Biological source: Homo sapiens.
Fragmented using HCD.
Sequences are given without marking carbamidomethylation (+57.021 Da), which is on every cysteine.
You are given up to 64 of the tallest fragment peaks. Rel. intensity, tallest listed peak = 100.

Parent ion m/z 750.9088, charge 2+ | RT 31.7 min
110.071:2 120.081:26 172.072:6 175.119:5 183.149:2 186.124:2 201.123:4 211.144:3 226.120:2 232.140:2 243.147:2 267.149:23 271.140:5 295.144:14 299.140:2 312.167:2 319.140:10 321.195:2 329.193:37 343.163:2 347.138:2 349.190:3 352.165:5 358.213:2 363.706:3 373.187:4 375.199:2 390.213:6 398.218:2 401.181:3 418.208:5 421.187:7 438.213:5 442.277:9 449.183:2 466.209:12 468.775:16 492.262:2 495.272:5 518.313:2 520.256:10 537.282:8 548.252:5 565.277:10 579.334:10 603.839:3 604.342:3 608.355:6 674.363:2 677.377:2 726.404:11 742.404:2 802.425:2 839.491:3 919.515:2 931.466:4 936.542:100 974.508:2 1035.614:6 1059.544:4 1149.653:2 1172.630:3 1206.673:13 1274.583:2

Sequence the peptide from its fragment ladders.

With a charge of 2+, the precursor at m/z 750.9088 amounts to 1499.803 Da as a neutral molecule.

y series, C-terminal end first, starting from the mass of water plus a proton (19.018):
y1 175.119: +156.101 = R
y2 232.140: +57.021 = G
y3 329.193: +97.053 = P
y4 442.277: +113.084 = L/I
y5 579.334: +137.057 = H
y6 726.404: +147.070 = F
y7 839.491: +113.087 = L/I
y8 936.542: +97.051 = P
y9 1035.614: +99.072 = V
y10 1149.653: +114.039 = N
y11 1206.673: +57.020 = G
What is left from the last y ion to MH+: 294.14 = possibly F + F

b series (read from the N-terminus; start 1.007, a proton):
b2 295.144: +294.137 = possibly F + F
b3 352.165: +57.021 = G
b4 466.209: +114.044 = N
b5 565.277: +99.068 = V
b? 1059.544: +494.267 = a gap, left open
b? 1172.630: +113.086 = L/I
End of the b ladder to MH+ - H2O: 310.17 = a gap, left open

Combined: [294.137 Da]GNVPLFHLPGR. These steps give only the mass of each gap. L stands for leucine or isoleucine, which have the same mass.

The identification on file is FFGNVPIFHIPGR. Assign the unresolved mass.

FF weighs 294.137, for the gap of 294.137.
The peptide's calculated mass is 1499.804 Da.

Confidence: 0.99
What each peak is:
- 110.071: imm. H
- 120.081: imm. F
- 172.072: internal GN
- 175.119: y1+
- 183.149: internal PI-CO
- 211.144: internal PI
- 232.140: y2+
- 267.149: a2+
- 271.140: internal GNV
- 295.144: b2+
- 312.167: y3-NH3+
- 319.140: internal FGN
- 329.193: y3+
- 352.165: b3+
- 358.213: internal PIF
- 363.706: y6++
- 398.218: internal IFH
- 418.208: internal FGNV
- 438.213: a4+
- 442.277: y4+
- 449.183: b4-NH3+
- 466.209: b4+
- 468.775: y8++
- 495.272: internal PIFH
- 518.313: y9++
- 537.282: a5+
- 548.252: b5-NH3+
- 565.277: b5+
- 579.334: y5+
- 603.839: y11++
- 604.342: y11++ M+1
- 608.355: internal PIFHI
- 677.377: y12++
- 726.404: y6+
- 839.491: y7+
- 919.515: y8-NH3+
- 936.542: y8+
- 1035.614: y9+
- 1059.544: b9+
- 1149.653: y10+
- 1172.630: b10+
- 1206.673: y11+